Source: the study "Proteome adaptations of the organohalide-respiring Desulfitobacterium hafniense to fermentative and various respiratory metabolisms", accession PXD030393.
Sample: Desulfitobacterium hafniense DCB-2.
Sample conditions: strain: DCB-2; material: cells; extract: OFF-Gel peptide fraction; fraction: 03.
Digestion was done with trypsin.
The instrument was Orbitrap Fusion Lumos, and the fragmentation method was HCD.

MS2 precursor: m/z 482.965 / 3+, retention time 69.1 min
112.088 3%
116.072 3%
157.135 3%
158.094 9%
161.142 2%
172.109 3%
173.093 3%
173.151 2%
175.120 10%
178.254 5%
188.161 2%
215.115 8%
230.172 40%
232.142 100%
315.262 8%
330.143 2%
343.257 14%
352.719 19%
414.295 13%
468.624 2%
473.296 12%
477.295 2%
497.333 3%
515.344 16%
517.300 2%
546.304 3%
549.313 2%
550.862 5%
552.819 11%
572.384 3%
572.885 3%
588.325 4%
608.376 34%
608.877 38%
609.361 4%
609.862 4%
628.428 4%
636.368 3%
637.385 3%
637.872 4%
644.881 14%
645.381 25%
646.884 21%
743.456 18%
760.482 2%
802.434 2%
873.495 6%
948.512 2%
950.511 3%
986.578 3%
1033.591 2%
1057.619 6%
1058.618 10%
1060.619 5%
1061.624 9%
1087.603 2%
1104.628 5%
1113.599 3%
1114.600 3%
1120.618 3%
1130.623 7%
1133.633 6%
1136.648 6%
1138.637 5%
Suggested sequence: [+229.1629]-IATLDK[+229.1629]DGR (99%)
Modified residues: a TMT 6/10/11-plex tag on the N-terminus and a TMT 6/10/11-plex tag on K6; Formula: C57[13C]8H113N15[15N]2O19; Monoisotopic mass: 1445.8608 Da; Cleavages seen: 8 of 8; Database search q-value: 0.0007; Protein's organism: Desulfitobacterium hafniense; Order not shown by the fragments: none
Identified fragments:
y1: 175.120
y2: 232.142
y4²⁺: 352.719
y7: 1033.591
y7²⁺: 517.300
y8: 1104.628
y8²⁺: 552.819
b1: 343.257
b2: 414.295
b3: 515.344
b4: 628.428
b5: 743.456
b6²⁺: 550.862
b7²⁺: 608.376
y1-NH3: 158.094
y2-NH3: 215.115
y3-NH3: 330.143
y5-NH3: 802.434
y8-NH3: 1087.603
b3-H2O: 497.333
a1: 315.262
internal AT: 173.093
internal DK[+229.1629]: 473.296
internal DK[+229.1629]D: 588.325
imm. R-NH3: 112.088
intact tag: 230.172
b7²⁺ M+1: 608.877